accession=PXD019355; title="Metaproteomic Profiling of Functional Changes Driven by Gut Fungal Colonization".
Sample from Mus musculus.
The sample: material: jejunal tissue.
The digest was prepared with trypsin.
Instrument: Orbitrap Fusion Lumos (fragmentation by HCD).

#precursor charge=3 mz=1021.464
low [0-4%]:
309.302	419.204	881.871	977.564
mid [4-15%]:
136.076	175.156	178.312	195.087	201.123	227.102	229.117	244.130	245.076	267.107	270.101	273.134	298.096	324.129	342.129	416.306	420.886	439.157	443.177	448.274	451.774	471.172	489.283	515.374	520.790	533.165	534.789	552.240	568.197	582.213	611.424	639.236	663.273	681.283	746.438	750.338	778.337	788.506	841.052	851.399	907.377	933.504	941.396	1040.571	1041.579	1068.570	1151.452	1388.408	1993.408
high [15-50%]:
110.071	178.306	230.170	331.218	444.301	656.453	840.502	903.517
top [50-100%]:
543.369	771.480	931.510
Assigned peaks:
110.071: immonium H
136.076: immonium Y
195.087: internal GH
201.123: internal LD-28
227.102: internal PE
229.117: internal LD
230.170: whole tag
245.076: internal ED
267.107: internal HE
270.101: internal C(cam)H-28
298.096: internal C(cam)H
324.129: internal GHE
331.218: b1
342.129: internal PED
416.306: a2
439.157: internal GHED
444.301: b2
471.172: internal PEDE
515.374: a3
534.789: b7^2
543.369: b3
656.453: b4
771.480: b5
851.399: b12^2
903.517: a6
931.510: b6
1040.571: a7
1041.579: a7+i
1068.570: b7
Suggested sequence: (tmt)-TLVLDC(cam)HYPEDEIGHEDEAESDIF
P(correct): 90%
Modifications: a TMT 6/10/11-plex tag on the N-terminus and carbamidomethylation on C6 | Calculated monoisotopic mass: 3061.3702 Da | Backbone bonds with an ion: 8 of 23 | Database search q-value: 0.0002 | Source protein: Complement component 1 Q subcomponent-binding protein, mitochondrial (C1qbp, O35658) | Protein positions: 177-200 | Observed mass: 3061.370 Da | Peptide ends: one end was not made by the enzyme | Order not fixed by the main ion series: Y8-E12, I13-F24